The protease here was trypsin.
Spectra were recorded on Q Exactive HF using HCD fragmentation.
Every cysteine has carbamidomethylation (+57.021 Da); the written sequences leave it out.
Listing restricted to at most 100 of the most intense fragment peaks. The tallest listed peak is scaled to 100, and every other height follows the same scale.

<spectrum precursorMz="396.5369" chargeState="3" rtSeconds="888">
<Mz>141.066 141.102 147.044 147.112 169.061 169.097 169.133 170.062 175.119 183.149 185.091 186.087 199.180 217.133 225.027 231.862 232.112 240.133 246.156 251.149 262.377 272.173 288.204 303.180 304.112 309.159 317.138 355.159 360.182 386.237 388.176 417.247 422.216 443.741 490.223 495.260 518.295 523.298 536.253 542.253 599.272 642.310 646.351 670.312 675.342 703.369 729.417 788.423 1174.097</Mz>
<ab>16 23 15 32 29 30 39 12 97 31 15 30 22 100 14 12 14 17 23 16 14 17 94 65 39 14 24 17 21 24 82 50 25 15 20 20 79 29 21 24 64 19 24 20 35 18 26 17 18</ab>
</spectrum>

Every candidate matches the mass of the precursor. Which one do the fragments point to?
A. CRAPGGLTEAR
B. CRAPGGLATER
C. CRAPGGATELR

Answer: C
Ion types: b and y; matched: 8 for A, 7 for B and 11 for C.

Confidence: 99%
Explained peaks: y1 175.119, internal GGA 186.087, y2 288.204, b2 317.138, a3 360.182, b3 388.176, y3 417.247, y4 518.295, b5 542.253, b6 599.272, a7 642.310, y6 646.351, b7 670.312, y7 703.369